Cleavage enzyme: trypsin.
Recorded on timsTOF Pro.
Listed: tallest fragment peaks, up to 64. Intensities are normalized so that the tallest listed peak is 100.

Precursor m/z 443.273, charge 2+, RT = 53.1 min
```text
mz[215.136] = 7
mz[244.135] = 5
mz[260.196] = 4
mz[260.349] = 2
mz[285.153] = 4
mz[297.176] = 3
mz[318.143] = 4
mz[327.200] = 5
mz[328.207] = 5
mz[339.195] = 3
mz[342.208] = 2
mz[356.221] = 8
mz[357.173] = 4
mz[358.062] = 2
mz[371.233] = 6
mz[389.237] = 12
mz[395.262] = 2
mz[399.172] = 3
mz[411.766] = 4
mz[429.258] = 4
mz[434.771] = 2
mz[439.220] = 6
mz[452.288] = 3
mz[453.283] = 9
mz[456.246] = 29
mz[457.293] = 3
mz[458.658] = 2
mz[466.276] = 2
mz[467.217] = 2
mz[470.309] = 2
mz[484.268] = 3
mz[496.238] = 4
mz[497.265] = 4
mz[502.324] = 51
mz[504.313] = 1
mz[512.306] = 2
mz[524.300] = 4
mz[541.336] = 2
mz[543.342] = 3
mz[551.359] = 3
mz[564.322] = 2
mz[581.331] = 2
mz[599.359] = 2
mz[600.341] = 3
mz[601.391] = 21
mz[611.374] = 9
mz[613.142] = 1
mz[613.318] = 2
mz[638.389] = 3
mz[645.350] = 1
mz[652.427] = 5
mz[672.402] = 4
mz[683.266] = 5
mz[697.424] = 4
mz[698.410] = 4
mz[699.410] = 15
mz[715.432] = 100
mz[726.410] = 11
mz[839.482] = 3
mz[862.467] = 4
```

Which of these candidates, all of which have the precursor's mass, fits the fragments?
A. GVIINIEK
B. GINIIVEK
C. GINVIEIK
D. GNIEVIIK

The answer is GINVIEIK, option C. The number of matched b and y ions is 1 for A, 3 for B, 6 for C and 3 for D.

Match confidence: 99%
What each peak is:
| m/z | ion |
|---|---|
| 260.196 | y2 |
| 389.237 | y3 |
| 502.324 | y4 |
| 601.391 | y5 |
| 715.432 | y6 |
| 285.153 | b3 |
| 371.233 | y3-H2O |
| 697.424 | y6-H2O |
| 698.410 | y6-NH3 |
| 327.200 | internal INV |
| 456.246 | internal NVIE |